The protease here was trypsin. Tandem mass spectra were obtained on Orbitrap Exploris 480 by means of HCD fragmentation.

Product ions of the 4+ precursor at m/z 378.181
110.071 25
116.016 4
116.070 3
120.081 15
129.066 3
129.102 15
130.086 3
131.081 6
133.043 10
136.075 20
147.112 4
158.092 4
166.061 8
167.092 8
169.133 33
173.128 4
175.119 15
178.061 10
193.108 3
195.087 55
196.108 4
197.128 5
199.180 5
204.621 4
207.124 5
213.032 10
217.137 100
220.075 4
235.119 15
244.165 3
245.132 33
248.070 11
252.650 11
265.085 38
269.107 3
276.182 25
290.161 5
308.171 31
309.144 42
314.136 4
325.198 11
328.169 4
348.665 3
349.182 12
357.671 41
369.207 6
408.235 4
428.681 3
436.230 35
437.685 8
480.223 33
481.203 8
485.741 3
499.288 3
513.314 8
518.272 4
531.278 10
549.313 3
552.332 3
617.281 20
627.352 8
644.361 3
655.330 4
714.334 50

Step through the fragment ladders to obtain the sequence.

Precursor at m/z 378.181 and 4+, hence neutral mass 1508.695 Da.

y series (read from the C-terminus; start 19.018, water plus a proton):
y1 175.119: +156.101 = R
y3 349.182: +174.063 = tentatively S + S
y4 480.223: +131.041 = M
y5 617.281: +137.058 = H
y6 714.334: +97.053 = P
Whole peptide (MH+) minus the last y ion: 795.37 = unidentified residues

With a proton (1.007) as the starting point, the b ladder from the N-terminus reads:
b2 195.087: +194.080 = a gap that fits G + H (order open)
b3 308.171: +113.084 = L/I
b4 436.230: +128.059 = Q
b5 549.313: +113.083 = L/I

Joining the ladders at b 549.313 and y 714.334: 247.06 = a gap that fits C(+57.02) + S (order open)

Putting the steps together: <194.080>LQL<247.06>PHM<174.063>R. This is not a full sequence. Mass does not tell L from I, so L stands for either.

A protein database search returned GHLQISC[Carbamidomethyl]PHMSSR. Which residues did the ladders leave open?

- GH: calculated 194.080, observed 194.080
- SC[Carbamidomethyl]: calculated 247.063, observed 247.06
- SS: calculated 174.064, observed 174.063
Calculated mass 1508.698 Da; observed 1508.695 Da.

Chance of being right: 99%
Fragment ions:
175.119,y1
349.182,y3
480.223,y4
617.281,y5
309.144,y5(2+)
714.334,y6
357.671,y6(2+)
437.685,y7(2+)
481.203,y8(2+)
195.087,b2
308.171,b3
436.230,b4
549.313,b5
158.092,y1-NH3
348.665,y6-H2O(2+)
428.681,y7-H2O(2+)
290.161,b3-H2O
167.092,a2
408.235,a4
207.124,int. PH-CO
220.075,int. SC[Carbamidomethyl]-CO
235.119,int. PH
248.070,int. SC[Carbamidomethyl]
269.107,int. HM
110.071,immonium H
133.043,immonium C(cam)